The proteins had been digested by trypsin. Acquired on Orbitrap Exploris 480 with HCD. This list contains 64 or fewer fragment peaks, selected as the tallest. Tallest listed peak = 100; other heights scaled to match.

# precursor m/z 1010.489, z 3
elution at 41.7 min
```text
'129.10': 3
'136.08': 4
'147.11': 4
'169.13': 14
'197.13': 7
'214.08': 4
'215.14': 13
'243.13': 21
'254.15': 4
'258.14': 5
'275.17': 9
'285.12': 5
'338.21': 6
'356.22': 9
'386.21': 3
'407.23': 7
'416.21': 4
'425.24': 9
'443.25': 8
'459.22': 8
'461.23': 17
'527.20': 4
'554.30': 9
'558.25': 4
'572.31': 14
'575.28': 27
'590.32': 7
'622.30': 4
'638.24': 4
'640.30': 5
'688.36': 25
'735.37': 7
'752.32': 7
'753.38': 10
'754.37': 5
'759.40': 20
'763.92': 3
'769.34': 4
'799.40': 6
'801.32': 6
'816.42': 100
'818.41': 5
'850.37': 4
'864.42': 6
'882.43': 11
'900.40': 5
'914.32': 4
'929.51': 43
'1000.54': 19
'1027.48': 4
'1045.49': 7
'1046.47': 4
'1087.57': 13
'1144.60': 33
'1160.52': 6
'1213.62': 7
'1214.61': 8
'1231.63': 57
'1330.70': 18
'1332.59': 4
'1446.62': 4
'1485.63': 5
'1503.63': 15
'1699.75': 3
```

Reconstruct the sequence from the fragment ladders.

The precursor, m/z 1010.489 with charge state 3+, has neutral mass 3028.445 Da.

y series, reading in from the C-terminus, initial value water plus a proton (19.018):
y1 147.11: +128.09 = K
y2 275.17: +128.06 = Q
y ion 461.23: +186.06 = maybe W, or A + D, or E + G; order not shown
y ion 575.28: +114.05 = N
y ion 688.36: +113.08 = L/I
y ion 759.40: +71.04 = A
y ion 816.42: +57.02 = G
y ion 929.51: +113.09 = L/I
y ion 1000.54: +71.03 = A
y ion 1087.57: +87.03 = S
y ion 1144.60: +57.03 = G
y ion 1231.63: +87.03 = S
y ion 1330.70: +99.07 = V
End of the y ladder to MH+: 1698.75 = a gap that this step does not resolve

b series from the N-terminal end, starting value H+ (1.007):
b2 243.13: +242.12 = maybe E + L/I, or K + N; order not shown
b3 356.22: +113.09 = L/I
b4 443.25: +87.03 = S
b5 590.32: +147.07 = F
b6 753.38: +163.06 = Y
b7 882.43: +129.05 = E
b8 1045.49: +163.06 = Y
b9 1160.52: +115.03 = D
b ion 1503.63: +343.11 = a gap that this step does not resolve
b ion 1699.75: +196.12 = maybe P + V; order not shown

These singly charged ions give only part of the sequence: <gap 242.12>LSFYEYD<gap 343.11><gap 196.12>VSGSALGALN<gap 186.06>QK. L = Leu or Ile.

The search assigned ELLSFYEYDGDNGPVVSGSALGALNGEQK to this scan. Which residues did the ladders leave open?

EL accounts for the 242.12 gap (calc. 242.127).
GDNG accounts for the 343.11 gap (calc. 343.113).
PV accounts for the 196.12 gap (calc. 196.121).
GE accounts for the 186.06 gap (calc. 186.064).
Whole peptide: calculated 3028.430 Da, measured 3028.445.

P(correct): 0.99
Explained peaks:
147.11	y1
275.17	y2
461.23	y4
575.28	y5
688.36	y6
759.40	y7
816.42	y8
929.51	y9
1000.54	y10
1087.57	y11
1144.60	y12
1231.63	y13
1330.70	y14
763.92	y16²⁺
243.13	b2
356.22	b3
443.25	b4
590.32	b5
753.38	b6
882.43	b7
1045.49	b8
1160.52	b9
1503.63	b13
1699.75	b15
129.10	y1-H2O
258.14	y2-NH3
386.21	y3-H2O
558.25	y5-NH3
799.40	y8-NH3
1213.62	y13-H2O
1214.61	y13-NH3
338.21	b3-H2O
425.24	b4-H2O
572.31	b5-H2O
735.37	b6-H2O
864.42	b7-H2O
1027.48	b8-H2O
1485.63	b13-H2O
215.14	a2
169.13	internal PV-CO
197.13	internal PV
254.15	internal GPV
136.08	imm(Y)